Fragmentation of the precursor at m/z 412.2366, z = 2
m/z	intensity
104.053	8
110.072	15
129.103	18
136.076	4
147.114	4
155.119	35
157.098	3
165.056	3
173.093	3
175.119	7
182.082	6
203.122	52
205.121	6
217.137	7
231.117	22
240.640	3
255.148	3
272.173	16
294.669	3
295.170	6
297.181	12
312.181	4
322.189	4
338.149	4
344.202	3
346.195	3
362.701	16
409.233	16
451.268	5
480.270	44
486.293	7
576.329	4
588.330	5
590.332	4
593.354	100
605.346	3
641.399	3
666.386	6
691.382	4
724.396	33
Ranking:
1) VMLAHPR 0.99
Chemical formula: C36H62N12O8S; Share of listed intensity explained: 71%; Bond coverage: 6 of 6; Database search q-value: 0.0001; Protein match: Class I SAM-dependent methyltransferase (C3Y92_16925, A0A4P6HP14); Order taken from the database: none
Fragment matches:
593.354 y5
203.122 a2
480.270 y4
724.396 y6
231.117 b2
409.233 y3
272.173 y2
362.701 y6²⁺
110.072 imm(H)
297.181 y5²⁺
104.053 imm(M)
175.119 y1
322.189 LAH internal
576.329 y5-NH3
255.148 y2-NH3
344.202 b3
240.640 y4²⁺

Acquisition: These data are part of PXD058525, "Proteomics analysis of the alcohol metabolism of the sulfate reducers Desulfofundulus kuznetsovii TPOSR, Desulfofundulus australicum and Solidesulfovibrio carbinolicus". Sample details: material: cells; genotype: wild type; treatment: electron donor: methanol; dose: 20 mM; medium: sulfate basal medium with cobalt and vitamin B12; time: mid-exponential phase. Proteolysis: trypsin. Fragment spectra were generated by HCD and measured on Orbitrap Exploris 480.